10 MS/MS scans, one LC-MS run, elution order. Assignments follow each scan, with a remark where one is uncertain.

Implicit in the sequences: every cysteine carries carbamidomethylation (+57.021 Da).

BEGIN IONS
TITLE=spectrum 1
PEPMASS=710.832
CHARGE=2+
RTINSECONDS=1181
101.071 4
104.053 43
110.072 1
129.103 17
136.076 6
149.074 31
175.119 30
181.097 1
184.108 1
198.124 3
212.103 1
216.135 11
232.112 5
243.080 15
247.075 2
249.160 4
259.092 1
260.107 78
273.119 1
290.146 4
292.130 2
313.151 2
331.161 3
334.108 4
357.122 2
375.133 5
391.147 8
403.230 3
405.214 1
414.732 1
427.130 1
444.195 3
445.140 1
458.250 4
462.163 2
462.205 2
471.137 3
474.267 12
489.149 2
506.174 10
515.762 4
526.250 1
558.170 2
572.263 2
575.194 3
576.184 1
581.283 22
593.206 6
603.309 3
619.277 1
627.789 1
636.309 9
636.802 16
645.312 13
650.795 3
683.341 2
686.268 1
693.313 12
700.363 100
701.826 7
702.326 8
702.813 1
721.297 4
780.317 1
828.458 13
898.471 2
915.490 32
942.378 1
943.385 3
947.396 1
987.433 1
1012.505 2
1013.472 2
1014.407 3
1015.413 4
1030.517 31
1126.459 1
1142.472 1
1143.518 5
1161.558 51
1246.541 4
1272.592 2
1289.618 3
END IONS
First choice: MQMDSKPEALDR
Confidence: 99%
PTMs: none
Calculated mass: 1419.6486 Da
What each peak is:
175.12: y1
290.15: y2
403.23: y3
474.27: y4
603.31: y5
700.36: y6
828.46: y7
414.73: y7 2+
915.49: y8
458.25: y8 2+
1030.52: y9
515.76: y9 2+
1161.56: y10
581.28: y10 2+
1289.62: y11
645.31: y11 2+
260.11: b2
391.15: b3
506.17: b4
593.21: b5
721.30: b6
947.40: b8
1246.54: b11
273.12: y2-NH3
683.34: y6-NH3
898.47: y8-NH3
1012.51: y9-H2O
1272.59: y11-NH3
636.31: y11-H2O 2+
636.80: y11-NH3 2+
243.08: b2-NH3
489.15: b4-NH3
575.19: b5-H2O
576.18: b5-NH3
232.11: a2
693.31: a6
701.83: p-H2O 2+
198.12: internal-SK-H2O
216.14: internal-SK
247.08: internal-MD
313.15: internal-DSK-H2O
331.16: internal-DSK
334.11: internal-MDS
375.13: internal-QMD
462.16: internal-QMDS
462.21: internal-MDSK
526.25: internal-PEALD
101.07: immonium Q
104.05: immonium M
702.33: p-H2O 2+ iso1

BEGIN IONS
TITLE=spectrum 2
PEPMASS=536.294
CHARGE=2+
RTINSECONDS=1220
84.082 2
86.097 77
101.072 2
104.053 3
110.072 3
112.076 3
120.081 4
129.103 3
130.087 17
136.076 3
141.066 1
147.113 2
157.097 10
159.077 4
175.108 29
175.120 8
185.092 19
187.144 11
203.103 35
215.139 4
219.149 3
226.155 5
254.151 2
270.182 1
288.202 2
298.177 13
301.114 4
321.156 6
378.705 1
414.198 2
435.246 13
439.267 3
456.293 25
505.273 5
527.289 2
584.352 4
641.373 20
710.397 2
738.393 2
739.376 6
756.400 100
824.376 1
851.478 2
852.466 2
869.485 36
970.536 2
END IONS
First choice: SDRPRRER
Confidence: 45%
Alternatives: anything else (prob. 55%)
What each peak is:
175.12: y1
869.49: y6
435.25: y6 2+
851.48: y6-H2O
852.47: y6-NH3
527.29: p-H2O 2+

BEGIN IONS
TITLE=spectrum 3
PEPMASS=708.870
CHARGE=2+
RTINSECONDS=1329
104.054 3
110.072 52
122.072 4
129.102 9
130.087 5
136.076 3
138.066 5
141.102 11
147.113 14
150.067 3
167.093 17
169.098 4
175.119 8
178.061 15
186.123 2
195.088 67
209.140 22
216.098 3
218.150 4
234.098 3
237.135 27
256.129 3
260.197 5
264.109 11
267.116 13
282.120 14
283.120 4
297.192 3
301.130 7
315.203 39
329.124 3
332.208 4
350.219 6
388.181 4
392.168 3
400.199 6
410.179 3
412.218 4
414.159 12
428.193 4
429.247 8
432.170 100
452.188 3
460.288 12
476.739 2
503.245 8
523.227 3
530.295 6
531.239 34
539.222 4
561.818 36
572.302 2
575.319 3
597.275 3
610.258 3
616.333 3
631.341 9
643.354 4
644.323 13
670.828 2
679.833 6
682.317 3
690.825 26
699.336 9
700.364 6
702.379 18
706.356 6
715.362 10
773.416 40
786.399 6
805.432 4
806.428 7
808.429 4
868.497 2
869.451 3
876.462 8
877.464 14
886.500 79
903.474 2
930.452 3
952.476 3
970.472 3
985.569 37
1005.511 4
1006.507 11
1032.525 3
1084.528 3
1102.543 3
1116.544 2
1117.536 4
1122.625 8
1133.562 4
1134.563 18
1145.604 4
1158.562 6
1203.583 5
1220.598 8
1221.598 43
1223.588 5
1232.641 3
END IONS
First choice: MYHVIAATTNPAK
Confidence: 99%
PTMs: none
Calculated mass: 1415.7231 Da
What each peak is:
147.11: y1
218.15: y2
315.20: y3
429.25: y4
530.30: y5
631.34: y6
702.38: y7
773.42: y8
886.50: y9
985.57: y10
1122.63: y11
561.82: y11 2+
643.35: y12 2+
432.17: b3
531.24: b4
644.32: b5
715.36: b6
786.40: b7
1102.54: b10
129.10: y1-H2O
130.09: y1-NH3
297.19: y3-H2O
412.22: y4-NH3
868.50: y9-H2O
414.16: b3-H2O
1084.53: b10-H2O
267.12: a2
503.25: a4
616.33: a5
700.36: p-NH3 2+
141.10: internal-PA-CO
169.10: internal-PA
209.14: internal-HV-CO
216.10: internal-TN
237.14: internal-HV
301.13: internal-YH
350.22: internal-HVI
388.18: internal-ATTN
400.20: internal-YHV
104.05: immonium M
110.07: immonium H
136.08: immonium Y

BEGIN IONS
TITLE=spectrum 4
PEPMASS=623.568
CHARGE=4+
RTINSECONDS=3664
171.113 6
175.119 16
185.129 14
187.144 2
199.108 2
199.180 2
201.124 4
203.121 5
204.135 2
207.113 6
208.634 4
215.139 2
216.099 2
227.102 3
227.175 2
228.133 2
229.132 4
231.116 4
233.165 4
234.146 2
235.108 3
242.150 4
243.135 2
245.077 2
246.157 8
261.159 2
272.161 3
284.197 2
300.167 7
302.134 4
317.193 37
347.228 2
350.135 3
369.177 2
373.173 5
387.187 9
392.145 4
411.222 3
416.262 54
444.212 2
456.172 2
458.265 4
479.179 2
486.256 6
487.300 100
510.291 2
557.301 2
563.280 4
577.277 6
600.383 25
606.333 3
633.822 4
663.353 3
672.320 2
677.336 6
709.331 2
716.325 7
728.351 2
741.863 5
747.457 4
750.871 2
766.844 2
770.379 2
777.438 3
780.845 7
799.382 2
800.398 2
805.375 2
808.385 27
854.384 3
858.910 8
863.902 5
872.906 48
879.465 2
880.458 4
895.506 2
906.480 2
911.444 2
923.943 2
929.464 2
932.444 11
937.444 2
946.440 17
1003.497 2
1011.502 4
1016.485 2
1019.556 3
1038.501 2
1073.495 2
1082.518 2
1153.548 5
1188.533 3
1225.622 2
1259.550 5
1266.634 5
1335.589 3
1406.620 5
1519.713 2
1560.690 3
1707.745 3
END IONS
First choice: AISDVADKESHISFDEFLAVAAR
Confidence: 99%
PTMs: none
Calculated mass: 2490.2391 Da
What each peak is:
175.12: y1
246.16: y2
317.19: y3
416.26: y4
208.63: y4 2+
487.30: y5
600.38: y6
747.46: y7
1225.62: y11
1003.50: y18 2+
185.13: b2
272.16: b3
387.19: b4
486.26: b5
672.32: b7
929.46: b9
1016.49: b10
1153.55: b11
577.28: b11 2+
1266.63: b12
633.82: b12 2+
677.34: b13 2+
750.87: b14 2+
808.39: b15 2+
872.91: b16 2+
946.44: b17 2+
1038.50: b19 2+
229.13: y2-NH3
300.17: y3-NH3
369.18: b4-H2O
911.44: b9-H2O
741.86: b14-H2O 2+
799.38: b15-H2O 2+
863.90: b16-H2O 2+
458.27: a5
171.11: internal-VA
201.12: internal-IS
207.11: internal-SF-CO
233.17: internal-FL-CO
235.11: internal-SF
242.15: internal-AVA
245.08: internal-DE
261.16: internal-FL
284.20: internal-LAV
302.13: internal-SDV
350.14: internal-SFD
373.17: internal-DKE
392.15: internal-FDE
444.21: internal-ADKE
479.18: internal-SFDE

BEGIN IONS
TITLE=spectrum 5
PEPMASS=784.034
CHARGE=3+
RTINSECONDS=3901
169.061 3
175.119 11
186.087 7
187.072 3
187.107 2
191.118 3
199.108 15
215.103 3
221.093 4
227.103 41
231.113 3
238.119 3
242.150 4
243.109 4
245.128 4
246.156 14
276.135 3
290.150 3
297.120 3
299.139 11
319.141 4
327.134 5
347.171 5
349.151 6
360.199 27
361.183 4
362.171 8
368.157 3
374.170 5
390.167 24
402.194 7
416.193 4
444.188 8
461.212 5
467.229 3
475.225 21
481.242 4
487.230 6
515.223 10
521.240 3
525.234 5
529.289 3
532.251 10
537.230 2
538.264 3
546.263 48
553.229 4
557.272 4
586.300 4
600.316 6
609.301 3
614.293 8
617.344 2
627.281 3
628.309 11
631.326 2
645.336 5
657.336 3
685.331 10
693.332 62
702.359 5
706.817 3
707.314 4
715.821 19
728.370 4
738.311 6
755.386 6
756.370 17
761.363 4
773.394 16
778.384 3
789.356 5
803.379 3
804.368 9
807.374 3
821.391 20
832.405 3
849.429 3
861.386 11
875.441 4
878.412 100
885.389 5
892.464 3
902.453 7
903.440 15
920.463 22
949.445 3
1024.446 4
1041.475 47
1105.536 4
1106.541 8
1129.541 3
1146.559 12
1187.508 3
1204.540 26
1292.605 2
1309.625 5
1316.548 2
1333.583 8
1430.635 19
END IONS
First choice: AAFGNALGAFPEYYGQFADNAR
Confidence: 99%
PTMs: none
Calculated mass: 2349.0814 Da
What each peak is:
175.12: y1
246.16: y2
360.20: y3
475.23: y4
238.12: y4 2+
546.26: y5
693.33: y6
821.39: y7
878.41: y8
1041.48: y9
521.24: y9 2+
1204.54: y10
1333.58: y11
1430.64: y12
715.82: y12 2+
789.36: y13 2+
290.15: b3
347.17: b4
461.21: b5
532.25: b6
645.34: b7
702.36: b8
773.39: b9
920.46: b10
1146.56: b12
1309.63: b13
803.38: y7-H2O
804.37: y7-NH3
402.19: y7-H2O 2+
861.39: y8-NH3
1024.45: y9-NH3
1187.51: y10-NH3
1316.55: y11-NH3
706.82: y12-H2O 2+
707.31: y12-NH3 2+
444.19: b5-NH3
515.22: b6-NH3
628.31: b7-NH3
685.33: b8-NH3
755.39: b9-H2O
756.37: b9-NH3
902.45: b10-H2O
903.44: b10-NH3
1129.54: b12-NH3
1292.61: b13-NH3
617.34: a7
892.46: a10
186.09: internal-NA
187.07: internal-AD
199.11: internal-PE-CO
221.09: internal-YG
227.10: internal-PE
242.15: internal-ALG
243.11: internal-GNA
245.13: internal-FP
276.14: internal-QF
299.14: internal-YY-CO
319.14: internal-FGN
327.13: internal-YY
349.15: internal-YGQ
374.17: internal-FPE
390.17: internal-PEY
537.23: internal-FPEY
553.23: internal-PEYY
738.31: internal-PEYYGQ

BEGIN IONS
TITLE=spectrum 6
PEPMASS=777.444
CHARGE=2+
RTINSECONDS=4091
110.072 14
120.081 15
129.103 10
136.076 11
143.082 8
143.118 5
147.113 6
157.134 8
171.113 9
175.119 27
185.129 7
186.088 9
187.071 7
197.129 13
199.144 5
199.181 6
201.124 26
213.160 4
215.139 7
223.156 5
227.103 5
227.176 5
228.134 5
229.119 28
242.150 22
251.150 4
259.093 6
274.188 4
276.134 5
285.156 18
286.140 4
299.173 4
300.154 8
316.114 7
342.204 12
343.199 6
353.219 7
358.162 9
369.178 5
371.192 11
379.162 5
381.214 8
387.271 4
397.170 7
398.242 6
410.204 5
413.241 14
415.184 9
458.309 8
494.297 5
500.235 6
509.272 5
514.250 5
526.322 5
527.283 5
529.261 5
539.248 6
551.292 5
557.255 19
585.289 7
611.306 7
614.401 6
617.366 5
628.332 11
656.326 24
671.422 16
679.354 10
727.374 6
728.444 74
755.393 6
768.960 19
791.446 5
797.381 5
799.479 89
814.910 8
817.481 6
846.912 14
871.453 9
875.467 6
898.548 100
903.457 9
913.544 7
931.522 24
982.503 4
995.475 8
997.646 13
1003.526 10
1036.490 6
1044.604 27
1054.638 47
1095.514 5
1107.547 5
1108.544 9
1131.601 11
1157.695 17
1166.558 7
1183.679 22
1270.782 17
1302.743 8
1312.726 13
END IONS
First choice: LGELNIADRGIQVR
Confidence: 90%
PTMs: none
Calculated mass: 1552.8685 Da
What each peak is:
175.12: y1
274.19: y2
728.44: y6
171.11: b2
300.15: b3
413.24: b4
527.28: b5
509.27: b5-H2O
143.12: a2
Likely co-fragmented peptide: AAVEEGVVAGGGVALVR (2+, m/z 777.44): b2 143.08, b3 242.15, b4 371.19, y3 387.27, y4 458.31, b5 500.24, b6 557.26, y6 614.40, b7 656.33, y7 671.42, b8 755.39, y9 799.48, y10 898.55, y12 1054.64, y13 1183.68, y14 1312.73

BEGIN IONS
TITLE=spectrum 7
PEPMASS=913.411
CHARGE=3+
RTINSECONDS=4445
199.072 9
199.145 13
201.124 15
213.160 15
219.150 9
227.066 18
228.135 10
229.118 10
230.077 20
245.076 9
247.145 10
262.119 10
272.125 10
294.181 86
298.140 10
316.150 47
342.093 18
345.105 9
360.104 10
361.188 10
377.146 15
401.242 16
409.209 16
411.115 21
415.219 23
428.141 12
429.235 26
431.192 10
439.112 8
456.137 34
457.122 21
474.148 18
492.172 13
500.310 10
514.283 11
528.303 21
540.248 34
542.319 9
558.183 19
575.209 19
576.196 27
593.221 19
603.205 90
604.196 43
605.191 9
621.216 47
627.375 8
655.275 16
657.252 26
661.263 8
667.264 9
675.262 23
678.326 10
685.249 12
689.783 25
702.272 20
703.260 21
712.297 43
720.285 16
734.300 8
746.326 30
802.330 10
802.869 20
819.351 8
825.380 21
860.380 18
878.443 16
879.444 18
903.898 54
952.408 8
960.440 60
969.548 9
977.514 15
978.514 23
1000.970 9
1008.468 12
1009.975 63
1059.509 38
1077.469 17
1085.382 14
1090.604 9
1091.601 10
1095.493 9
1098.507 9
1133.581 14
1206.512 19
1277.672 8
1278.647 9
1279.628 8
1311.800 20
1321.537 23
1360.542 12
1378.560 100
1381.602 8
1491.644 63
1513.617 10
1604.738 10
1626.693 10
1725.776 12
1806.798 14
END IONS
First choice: EDDNFVVLSDILGDEDHLGDMDFK
Confidence: 99%
PTMs: none
Calculated mass: 2737.2065 Da
What each peak is:
294.18: y2
409.21: y3
540.25: y4
655.28: y5
712.30: y6
825.38: y7
1077.47: y9
1206.51: y10
1321.54: y11
1378.56: y12
689.78: y12 2+
1491.64: y13
746.33: y13 2+
1604.74: y14
802.87: y14 2+
860.38: y15 2+
1806.80: y16
903.90: y16 2+
960.44: y17 2+
1009.98: y18 2+
1059.51: y19 2+
245.08: b2
360.10: b3
474.15: b4
621.22: b5
720.29: b6
819.35: b7
1360.54: y12-H2O
1000.97: y18-H2O 2+
227.07: b2-H2O
342.09: b3-H2O
456.14: b4-H2O
457.12: b4-NH3
603.21: b5-H2O
702.27: b6-H2O
703.26: b6-NH3
802.33: b7-NH3
593.22: a5
199.15: internal-VV
201.12: internal-LS
213.16: internal-VL
219.15: internal-FV-CO
229.12: internal-DI
230.08: internal-DN
247.15: internal-FV
262.12: internal-NF
298.14: internal-LSD-H2O
316.15: internal-LSD
345.11: internal-DDN
361.19: internal-NFV
377.15: internal-DNF
415.22: internal-VLSD
429.24: internal-LSDI
492.17: internal-DDNF

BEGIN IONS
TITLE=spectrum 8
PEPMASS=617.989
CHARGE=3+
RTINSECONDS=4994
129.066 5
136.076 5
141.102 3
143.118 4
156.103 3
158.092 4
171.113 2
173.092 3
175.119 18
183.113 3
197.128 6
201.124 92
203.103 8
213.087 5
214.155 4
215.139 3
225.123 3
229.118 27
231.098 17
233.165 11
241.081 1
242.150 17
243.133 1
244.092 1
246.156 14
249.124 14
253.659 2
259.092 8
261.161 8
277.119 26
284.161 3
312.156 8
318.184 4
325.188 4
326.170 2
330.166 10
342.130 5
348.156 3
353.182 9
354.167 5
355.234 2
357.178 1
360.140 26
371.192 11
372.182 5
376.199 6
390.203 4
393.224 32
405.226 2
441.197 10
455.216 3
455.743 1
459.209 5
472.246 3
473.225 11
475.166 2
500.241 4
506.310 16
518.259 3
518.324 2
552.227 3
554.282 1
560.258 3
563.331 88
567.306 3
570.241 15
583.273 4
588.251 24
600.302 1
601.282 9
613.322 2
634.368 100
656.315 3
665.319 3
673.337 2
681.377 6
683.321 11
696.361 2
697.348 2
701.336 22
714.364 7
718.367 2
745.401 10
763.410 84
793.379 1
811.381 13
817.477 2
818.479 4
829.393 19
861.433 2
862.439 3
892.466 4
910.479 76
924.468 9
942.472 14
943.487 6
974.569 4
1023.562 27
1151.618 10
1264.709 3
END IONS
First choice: DLTEELQIFEAGLFAR
Confidence: 99%
PTMs: none
Calculated mass: 1850.9414 Da
What each peak is:
175.12: y1
246.16: y2
393.22: y3
506.31: y4
253.66: y4 2+
563.33: y5
634.37: y6
763.41: y7
910.48: y8
455.74: y8 2+
1023.56: y9
1151.62: y10
1264.71: y11
229.12: b2
330.17: b3
459.21: b4
588.25: b5
701.34: b6
829.39: b7
942.47: b8
158.09: y1-NH3
376.20: y3-NH3
745.40: y7-H2O
892.47: y8-H2O
567.31: y10-H2O 2+
312.16: b3-H2O
441.20: b4-H2O
570.24: b5-H2O
683.32: b6-H2O
811.38: b7-H2O
924.47: b8-H2O
201.12: a2
560.26: a5
673.34: a6
129.07: internal-AG
143.12: internal-GL-CO
171.11: internal-GL
197.13: internal-LT-H2O
203.10: internal-TE-CO
213.09: internal-TE-H2O
214.16: internal-LQ-CO
215.14: internal-LT
225.12: internal-EL-H2O
231.10: internal-TE
233.17: internal-IF-CO
241.08: internal-EE-H2O
242.15: internal-LQ
243.13: internal-EL
249.12: internal-FE-CO
259.09: internal-EE
261.16: internal-IF
277.12: internal-FE
318.18: internal-GLF
342.13: internal-TEE-H2O
348.16: internal-FEA
353.18: internal-ELQ-H2O
354.17: internal-EEL-H2O
355.23: internal-LQI
360.14: internal-TEE
371.19: internal-ELQ
372.18: internal-EEL
390.20: internal-IFE
473.23: internal-LTEE
500.24: internal-EELQ
518.26: internal-QIFE
943.49: b8 iso1

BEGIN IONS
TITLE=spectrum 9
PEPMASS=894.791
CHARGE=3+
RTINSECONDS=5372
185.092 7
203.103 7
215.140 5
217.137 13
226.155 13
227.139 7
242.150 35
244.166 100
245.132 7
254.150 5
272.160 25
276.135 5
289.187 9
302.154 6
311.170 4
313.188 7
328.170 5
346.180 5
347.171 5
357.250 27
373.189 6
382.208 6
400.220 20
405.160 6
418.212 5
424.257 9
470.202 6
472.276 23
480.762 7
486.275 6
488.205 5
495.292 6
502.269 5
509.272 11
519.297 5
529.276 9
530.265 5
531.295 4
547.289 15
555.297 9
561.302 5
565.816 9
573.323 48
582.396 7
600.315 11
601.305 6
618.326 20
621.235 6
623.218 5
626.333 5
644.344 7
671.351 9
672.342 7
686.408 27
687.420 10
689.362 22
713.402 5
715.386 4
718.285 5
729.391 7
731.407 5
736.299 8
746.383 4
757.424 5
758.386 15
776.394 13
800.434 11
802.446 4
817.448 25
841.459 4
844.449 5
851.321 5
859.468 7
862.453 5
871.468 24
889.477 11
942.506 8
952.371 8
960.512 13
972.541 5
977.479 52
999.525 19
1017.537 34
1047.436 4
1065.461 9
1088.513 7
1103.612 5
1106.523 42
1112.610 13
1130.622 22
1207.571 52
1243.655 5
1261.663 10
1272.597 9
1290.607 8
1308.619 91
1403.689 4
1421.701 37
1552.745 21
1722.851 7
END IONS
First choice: SALQFAASIAGLMITTECMITDLPK
Confidence: 99%
PTMs: only the fixed ones
Calculated mass: 2681.3478 Da
What each peak is:
244.17: y2
357.25: y3
472.28: y4
573.32: y5
686.41: y6
817.45: y7
977.48: y8
1106.52: y9
1207.57: y10
1308.62: y11
1421.70: y12
1552.75: y13
1722.85: y15
272.16: b3
400.22: b4
547.29: b5
618.33: b6
689.36: b7
776.39: b8
889.48: b9
960.51: b10
1017.54: b11
1130.62: b12
1261.66: b13
226.16: y2-H2O
227.14: y2-NH3
1088.51: y9-H2O
1290.61: y11-H2O
1403.69: y12-H2O
254.15: b3-H2O
382.21: b4-H2O
529.28: b5-H2O
530.27: b5-NH3
600.32: b6-H2O
601.31: b6-NH3
671.35: b7-H2O
672.34: b7-NH3
758.39: b8-H2O
871.47: b9-H2O
942.51: b10-H2O
999.53: b11-H2O
1112.61: b12-H2O
1243.66: b13-H2O
519.30: a5
185.09: internal-TT-H2O
203.10: internal-TT
215.14: internal-IT
217.14: internal-LM-CO
242.15: internal-LQ
245.13: internal-LM
276.14: internal-QF
302.15: internal-GLM
313.19: internal-ALQ
328.17: internal-MIT-H2O
346.18: internal-MIT
347.17: internal-QFA
373.19: internal-AGLM
405.16: internal-CMI
418.21: internal-QFAA
687.42: y6 iso1

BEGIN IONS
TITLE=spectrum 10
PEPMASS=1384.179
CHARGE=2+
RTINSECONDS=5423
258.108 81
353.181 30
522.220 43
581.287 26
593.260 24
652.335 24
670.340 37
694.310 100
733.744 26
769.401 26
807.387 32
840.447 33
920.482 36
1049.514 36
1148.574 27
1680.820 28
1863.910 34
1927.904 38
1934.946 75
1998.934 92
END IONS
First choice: EQILDAVATMSVM[+15.9949]DVVELITAMEDK
Confidence: 65%
Alternatives: EQILDAVATM[+15.9949]SVMDVVELITAMEDK (prob. 20%)
What each peak is, taking the likeliest candidate:
522.22: y4
593.26: y5
694.31: y6
807.39: y7
920.48: y8
1049.51: y9
1148.57: y10
1927.90: y17
1998.93: y18
258.11: b2
670.34: b6
769.40: b7
840.45: b8
1863.91: y17-CH4SO
1934.95: y18-CH4SO
353.18: b3-H2O
581.29: b5-H2O
652.34: b6-H2O

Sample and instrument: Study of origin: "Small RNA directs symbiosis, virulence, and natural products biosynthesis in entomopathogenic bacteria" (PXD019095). Sample: Photorhabdus laumondii. The study examines how the Hfq-dependent small RNA ArcZ controls specialized metabolite production in entomopathogenic bacteria by base-pairing with the mRNA of the repressor HexA. Label-free proteomics of bacterial cell pellets was used alongside transcriptomics to describe the regulon. Digest: trypsin. The instrument in this experiment was Q Exactive.